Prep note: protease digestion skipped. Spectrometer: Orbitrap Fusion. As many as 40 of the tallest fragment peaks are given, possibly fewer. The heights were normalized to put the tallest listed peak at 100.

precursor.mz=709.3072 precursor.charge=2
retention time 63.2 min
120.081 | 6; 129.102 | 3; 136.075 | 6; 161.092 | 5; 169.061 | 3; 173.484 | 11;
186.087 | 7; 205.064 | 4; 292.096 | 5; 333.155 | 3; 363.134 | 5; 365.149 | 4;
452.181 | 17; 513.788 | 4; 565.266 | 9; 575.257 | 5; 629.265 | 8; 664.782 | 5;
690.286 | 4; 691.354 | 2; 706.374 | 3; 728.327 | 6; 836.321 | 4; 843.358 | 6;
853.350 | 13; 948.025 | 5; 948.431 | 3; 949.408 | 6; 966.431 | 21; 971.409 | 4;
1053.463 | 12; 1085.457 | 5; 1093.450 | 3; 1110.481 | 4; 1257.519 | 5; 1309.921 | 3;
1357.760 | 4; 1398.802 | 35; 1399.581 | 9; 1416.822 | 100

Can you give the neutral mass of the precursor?
1416.600 Da, i.e. (m/z − 1.00728) × 2.

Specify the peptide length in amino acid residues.
Number of residues: 13.

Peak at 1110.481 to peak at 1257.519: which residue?
The observed gap, 147.038, agrees with the residue mass of methionine (M) with oxidation, 147.035.

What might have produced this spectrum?
  GQFNQDYLSGM[Oxidation]AA, high, 99%

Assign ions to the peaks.
  120.08 imm. F
  136.08 imm. Y
  161.09 y2
  169.06 b2-NH3
  186.09 b2
  205.06 GM[Oxidation] internal
  292.10 SGM[Oxidation] internal
  333.16 b3
  363.13 SGM[Oxidation]A internal
  365.15 y4
  452.18 y5
  565.27 y6
  575.26 b5
  690.29 b6
  728.33 y7
  836.32 b7-NH3
  843.36 y8
  853.35 b7
  949.41 b8-NH3
  966.43 b8
  971.41 y9
  1053.46 b9
  1085.46 y10
  1093.45 b10-NH3
  1110.48 b10
  1257.52 b11

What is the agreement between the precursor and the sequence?
The m/z should be 709.3063 in theory, so the error is +1.3 ppm.

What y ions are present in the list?
y2, y4, y5, y6, y7, y8, y9 and y10.

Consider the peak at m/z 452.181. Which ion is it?
The ion y5 gives the peak at m/z 452.181; it corresponds to the last 5 residues (SGMAA), charge 1+.